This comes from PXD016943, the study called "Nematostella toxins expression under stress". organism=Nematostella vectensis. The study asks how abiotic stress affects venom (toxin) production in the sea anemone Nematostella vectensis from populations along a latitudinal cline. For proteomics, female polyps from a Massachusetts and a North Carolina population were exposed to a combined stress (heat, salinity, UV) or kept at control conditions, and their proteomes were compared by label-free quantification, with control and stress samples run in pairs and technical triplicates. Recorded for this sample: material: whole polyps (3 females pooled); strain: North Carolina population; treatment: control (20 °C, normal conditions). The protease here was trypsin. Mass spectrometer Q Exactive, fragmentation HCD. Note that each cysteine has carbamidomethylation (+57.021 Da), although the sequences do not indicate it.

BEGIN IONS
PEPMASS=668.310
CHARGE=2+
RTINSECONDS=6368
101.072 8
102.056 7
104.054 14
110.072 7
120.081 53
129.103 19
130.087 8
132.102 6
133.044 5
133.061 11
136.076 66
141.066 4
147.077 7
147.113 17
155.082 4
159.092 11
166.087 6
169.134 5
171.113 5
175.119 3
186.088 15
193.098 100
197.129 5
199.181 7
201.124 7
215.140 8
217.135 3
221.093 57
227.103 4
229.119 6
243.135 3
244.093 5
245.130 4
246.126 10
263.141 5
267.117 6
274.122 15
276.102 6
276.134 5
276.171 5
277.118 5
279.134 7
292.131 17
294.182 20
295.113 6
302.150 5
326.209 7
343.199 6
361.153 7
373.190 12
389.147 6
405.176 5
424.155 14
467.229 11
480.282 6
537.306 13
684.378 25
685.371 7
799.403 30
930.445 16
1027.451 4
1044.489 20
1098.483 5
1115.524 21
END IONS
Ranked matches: {"GYANMDFGSVFK": "secure, 99%"}
PTMs: none | Elemental formula: C61H86N14O18S | Calculated mass: 1334.5965 Da | Share of listed intensity explained: 68% | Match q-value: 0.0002 | Source protein: 3-hydroxyisobutyrate dehydrogenase (NEMVEDRAFT_v1g178116, A7RHX8) | Organism: Nematostella vectensis
Fragment ions: 147.113: y1, 294.182: y2, 480.282: y4, 537.306: y5, 684.378: y6, 799.403: y7, 930.445: y8, 1044.489: y9, 1115.524: y10, 221.093: b2, 292.131: b3, 129.103: y1-H2O, 130.087: y1-NH3, 276.171: y2-H2O, 1027.451: y9-NH3, 1098.483: y10-NH3, 274.122: b3-H2O, 389.147: b4-NH3, 193.098: a2, 186.088: internal AN, 104.054: Imm-M, 120.081: Imm-F, 136.076: Imm-Y